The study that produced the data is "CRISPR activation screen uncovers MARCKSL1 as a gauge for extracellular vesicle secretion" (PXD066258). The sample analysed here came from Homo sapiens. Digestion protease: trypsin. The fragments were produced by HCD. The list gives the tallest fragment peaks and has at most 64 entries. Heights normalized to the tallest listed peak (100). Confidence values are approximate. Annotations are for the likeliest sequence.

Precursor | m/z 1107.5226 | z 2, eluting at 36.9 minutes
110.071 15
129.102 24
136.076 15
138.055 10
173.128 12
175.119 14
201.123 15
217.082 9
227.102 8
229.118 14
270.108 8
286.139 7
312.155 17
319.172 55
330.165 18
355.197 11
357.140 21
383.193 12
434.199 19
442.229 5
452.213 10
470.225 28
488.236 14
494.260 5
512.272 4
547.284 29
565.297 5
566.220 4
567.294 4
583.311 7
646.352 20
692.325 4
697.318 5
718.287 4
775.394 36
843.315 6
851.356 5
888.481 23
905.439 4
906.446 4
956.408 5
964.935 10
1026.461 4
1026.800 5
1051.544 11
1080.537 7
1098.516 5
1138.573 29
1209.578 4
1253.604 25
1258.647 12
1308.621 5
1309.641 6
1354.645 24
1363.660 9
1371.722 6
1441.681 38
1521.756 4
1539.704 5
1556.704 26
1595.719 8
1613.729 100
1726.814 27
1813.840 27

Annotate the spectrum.
y1 (175.119), y3 (319.172), y4 (434.199), y5 (547.284), y6 (646.352), y7 (775.394), y8 (888.481), y9 (1051.544), y10 (1138.573), y11 (1253.604), y12 (1354.645), y13 (1441.681), y14 (1556.704), y15 (1613.729), y16 (1726.814), y17 (1813.840), b2 (229.118), b3 (330.165), b5 (488.236), y15-H2O (1595.719), b3-H2O (312.155), b4-H2O (383.193), b5-H2O (470.225), b6-H2O (583.311), a2 (201.123), prec-H2O²⁺ (1098.516), int. DT (217.082), int. LGD (286.139), immonium Y (136.076)

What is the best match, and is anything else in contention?
IDTASLGDSTDSYIEVLDGSR, probability 0.99